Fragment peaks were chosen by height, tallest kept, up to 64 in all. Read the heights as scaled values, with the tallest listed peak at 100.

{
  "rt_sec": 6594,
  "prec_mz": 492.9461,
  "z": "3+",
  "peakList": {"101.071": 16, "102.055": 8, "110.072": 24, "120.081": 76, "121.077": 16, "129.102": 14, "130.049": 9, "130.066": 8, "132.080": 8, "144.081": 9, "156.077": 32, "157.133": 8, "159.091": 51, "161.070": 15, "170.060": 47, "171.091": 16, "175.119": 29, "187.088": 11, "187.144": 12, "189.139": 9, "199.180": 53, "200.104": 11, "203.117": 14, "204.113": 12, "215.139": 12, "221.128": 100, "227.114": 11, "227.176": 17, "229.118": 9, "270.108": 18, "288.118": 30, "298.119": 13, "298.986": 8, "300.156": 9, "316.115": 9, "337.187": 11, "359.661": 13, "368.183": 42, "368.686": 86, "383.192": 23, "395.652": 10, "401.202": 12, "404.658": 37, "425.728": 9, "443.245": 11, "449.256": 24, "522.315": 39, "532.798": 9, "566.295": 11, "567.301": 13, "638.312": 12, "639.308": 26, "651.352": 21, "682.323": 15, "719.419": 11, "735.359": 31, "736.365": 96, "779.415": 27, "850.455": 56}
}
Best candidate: ILDATIAQEPLHR
Match confidence: 0.99
Modified residues: none | Calculated monoisotopic mass: 1475.8096 Da | Mass error: +4.6 ppm | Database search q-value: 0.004 | Organism: Physcomitrium patens | Precursor neutral mass: 1475.816 Da
Ions assigned: 101.071 = imm. Q | 102.055 = imm. E | 110.072 = imm. H | 175.119 = y1 | 199.180 = a2 | 227.176 = b2 | 270.108 = internal DAT-H2O | 288.118 = internal DAT | 300.156 = internal LDA | 401.202 = internal LDAT | 425.728 = y7^2 | 522.315 = y4 | 532.798 = y9^2 | 651.352 = y5 | 779.415 = y6 | 850.455 = y7

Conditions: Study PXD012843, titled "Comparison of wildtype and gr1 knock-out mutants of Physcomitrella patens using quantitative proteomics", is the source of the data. The sample under study is from Physcomitrium patens. Sample conditions: material: protonema; treatment: high light; time: 1 h; mixed genotypes: wild type background (plastid roGFP2 sensor line) and gr1 knockout. Proteins were subjected to digestion with trypsin. The measurements used Q Exactive as the mass spectrometer and HCD for fragmentation.